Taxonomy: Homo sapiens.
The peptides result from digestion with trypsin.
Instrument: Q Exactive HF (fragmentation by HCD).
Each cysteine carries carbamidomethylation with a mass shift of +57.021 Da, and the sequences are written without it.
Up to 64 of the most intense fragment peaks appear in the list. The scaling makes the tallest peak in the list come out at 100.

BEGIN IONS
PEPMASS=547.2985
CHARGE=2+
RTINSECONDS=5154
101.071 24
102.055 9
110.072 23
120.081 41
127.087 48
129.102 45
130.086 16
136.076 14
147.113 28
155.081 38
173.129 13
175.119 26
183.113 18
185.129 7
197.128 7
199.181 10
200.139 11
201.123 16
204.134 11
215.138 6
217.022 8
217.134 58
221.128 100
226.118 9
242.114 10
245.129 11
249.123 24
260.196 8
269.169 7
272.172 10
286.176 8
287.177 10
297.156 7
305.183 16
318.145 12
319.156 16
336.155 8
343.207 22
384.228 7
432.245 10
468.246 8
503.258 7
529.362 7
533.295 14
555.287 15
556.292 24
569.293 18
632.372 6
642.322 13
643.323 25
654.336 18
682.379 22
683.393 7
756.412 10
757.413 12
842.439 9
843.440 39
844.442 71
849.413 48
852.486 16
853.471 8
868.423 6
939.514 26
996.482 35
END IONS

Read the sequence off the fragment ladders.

With a charge of 2+, the precursor at m/z 547.2985 amounts to 1092.582 Da as a neutral molecule.

In the y series, reading runs from the C-terminus and begins at water plus a proton (19.018):
y1 147.113: +128.095 = K
y2 204.134: +57.021 = G
y3 305.183: +101.049 = T
y4 468.246: +163.063 = Y
y5 569.293: +101.047 = T
y6 682.379: +113.086 = L/I
y8 852.486: +170.107 = maybe A + V, or G + L/I; order not shown
y9 939.514: +87.028 = S
Between the last y ion and the whole peptide (MH+): 154.08 = maybe G + P; order not shown

b-ion series, N-terminus onward, starting at 1.007 (a proton):
b2 155.081: +154.074 = maybe G + P; order not shown
b3 242.114: +87.033 = S

These steps get as far as [154.074 Da]S[170.107 Da]LTYTGK, leaving the gaps open. Mass does not tell L from I, so L stands for either.

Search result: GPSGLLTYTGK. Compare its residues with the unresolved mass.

154.074 = GP (calculated 154.074)
170.107 = GL (calculated 170.106)
The whole peptide comes to 1092.582 Da, against 1092.582 measured.

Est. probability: 99%
Matched peaks:
127.087  a2
129.102  y1-H2O
155.081  b2
147.113  y1
939.514  y9
682.379  y6
569.293  y5
305.183  y3
130.086  y1-NH3
852.486  y8
136.076  Y immonium
204.134  y2
242.114  b3
468.246  y4
Probably co-isolated: TFSLSPDAPR (2+), giving y1 175.119, b2 249.123, y2 272.172, b3 336.155, y3 343.207, y5 555.287, y6 642.322, y8 842.439